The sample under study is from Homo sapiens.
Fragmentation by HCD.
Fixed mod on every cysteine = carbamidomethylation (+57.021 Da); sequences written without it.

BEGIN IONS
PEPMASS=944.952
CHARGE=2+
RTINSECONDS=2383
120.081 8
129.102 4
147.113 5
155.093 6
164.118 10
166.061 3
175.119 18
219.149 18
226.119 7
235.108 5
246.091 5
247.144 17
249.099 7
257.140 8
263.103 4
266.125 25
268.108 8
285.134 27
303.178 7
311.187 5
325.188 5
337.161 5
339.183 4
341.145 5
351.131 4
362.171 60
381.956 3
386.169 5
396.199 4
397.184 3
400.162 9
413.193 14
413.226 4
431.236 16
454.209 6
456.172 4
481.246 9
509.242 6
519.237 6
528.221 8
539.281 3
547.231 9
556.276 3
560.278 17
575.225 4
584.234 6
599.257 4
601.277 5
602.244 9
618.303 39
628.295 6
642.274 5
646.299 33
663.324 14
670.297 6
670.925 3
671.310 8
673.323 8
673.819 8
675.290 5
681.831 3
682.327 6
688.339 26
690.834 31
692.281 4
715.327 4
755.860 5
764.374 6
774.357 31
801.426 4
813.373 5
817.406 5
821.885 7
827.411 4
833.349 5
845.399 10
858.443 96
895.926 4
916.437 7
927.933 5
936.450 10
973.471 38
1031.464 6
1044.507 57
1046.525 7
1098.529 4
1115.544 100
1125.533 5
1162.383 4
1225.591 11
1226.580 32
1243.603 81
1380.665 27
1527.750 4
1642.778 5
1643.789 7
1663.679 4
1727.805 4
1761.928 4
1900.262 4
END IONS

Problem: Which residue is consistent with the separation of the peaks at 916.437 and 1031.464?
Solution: The residue matching the gap of 115.027 is aspartate (D), residue mass 115.027.

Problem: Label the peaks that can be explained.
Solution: y1 175.119, y2 303.178, y3 431.236, y4 560.278, y5 688.339, y6 801.426, y7 858.443, y8 973.471, y9 1044.507, y10 1115.544, y11 1243.603, y12 1380.665, y12++ 690.834, y13++ 764.374, y14++ 821.885, b2 247.144, b3 362.171, b4 509.242, b5 646.299, b6 774.357, b7 845.399, b8 916.437, b9 1031.464, y3-H2O 413.226, y5-NH3 671.310, y10-NH3 1098.529, y11-H2O 1225.591, y11-NH3 1226.580, y12-H2O++ 681.831, y12-NH3++ 682.327, y13-NH3++ 755.860, y14-NH3++ 813.373, b5-H2O 628.295, a2 219.149, a4 481.246, a5 618.303, int(FD-CO) 235.108, int(FH-CO) 257.140, int(FD) 263.103, int(HQ) 266.125, int(FH) 285.134, int(HQA) 337.161, int(QEQ) 386.169, int(DFH) 400.162, int(FHQ) 413.193, int(DFHQ) 528.221, int(FDFH) 547.231, immonium F 120.081

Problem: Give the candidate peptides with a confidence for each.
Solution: VFDFHQAADGIQEQQR, probability 99%

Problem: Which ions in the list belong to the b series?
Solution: b2, b3, b4, b5, b6, b7, b8 and b9.

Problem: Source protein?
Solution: Adenylosuccinate synthetase isozyme 2 (ADSS2, P30520), residues 136 to 151.

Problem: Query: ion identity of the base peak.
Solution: You are looking at y10 at m/z 1115.544, which corresponds to the last 10 residues (AADGIQEQQR), charge 1+.

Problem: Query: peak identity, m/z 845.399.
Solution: m/z: 845.399 | Ion: b7 | Description: the first 7 residues (VFDFHQA), charge 1+